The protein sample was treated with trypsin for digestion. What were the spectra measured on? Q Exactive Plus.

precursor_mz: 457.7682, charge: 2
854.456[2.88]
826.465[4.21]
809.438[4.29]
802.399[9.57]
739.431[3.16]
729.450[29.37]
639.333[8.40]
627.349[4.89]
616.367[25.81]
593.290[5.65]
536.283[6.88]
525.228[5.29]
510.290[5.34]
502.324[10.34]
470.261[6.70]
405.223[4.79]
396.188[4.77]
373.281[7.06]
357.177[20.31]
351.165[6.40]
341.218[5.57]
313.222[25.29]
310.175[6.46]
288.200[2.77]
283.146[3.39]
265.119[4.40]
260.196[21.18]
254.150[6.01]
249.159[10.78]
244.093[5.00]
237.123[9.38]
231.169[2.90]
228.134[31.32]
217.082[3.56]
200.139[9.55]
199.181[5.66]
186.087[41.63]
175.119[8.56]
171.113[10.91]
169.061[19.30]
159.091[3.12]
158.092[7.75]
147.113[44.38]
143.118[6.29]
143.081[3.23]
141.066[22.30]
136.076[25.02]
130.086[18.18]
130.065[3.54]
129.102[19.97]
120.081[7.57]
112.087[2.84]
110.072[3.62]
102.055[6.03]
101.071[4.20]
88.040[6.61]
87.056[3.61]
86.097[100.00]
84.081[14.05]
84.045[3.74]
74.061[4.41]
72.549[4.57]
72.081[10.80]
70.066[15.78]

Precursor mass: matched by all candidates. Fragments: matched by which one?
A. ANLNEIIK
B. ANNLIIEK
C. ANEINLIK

The answer is A, ANLNEIIK.

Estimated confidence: confident
Matched peaks: {"immonium E-H2O": 84.045, "immonium K-NH3": 84.081, "immonium L/I": 86.097, "immonium N": 87.056, "immonium E": 102.055, "y1-H2O": 129.102, "y1-NH3": 130.086, "y1": 147.113, "a2": 158.092, "b2-NH3": 169.061, "b2": 186.087, "internal NL-CO": 200.139, "internal NL": 228.134, "internal NE": 244.093, "y2": 260.196, "internal LNE": 357.177, "y3": 373.281, "b4-NH3": 396.188, "internal LNEI": 470.261, "y4": 502.324, "b5-NH3": 525.228, "y5": 616.367, "y6": 729.450, "y7-NH3": 826.465}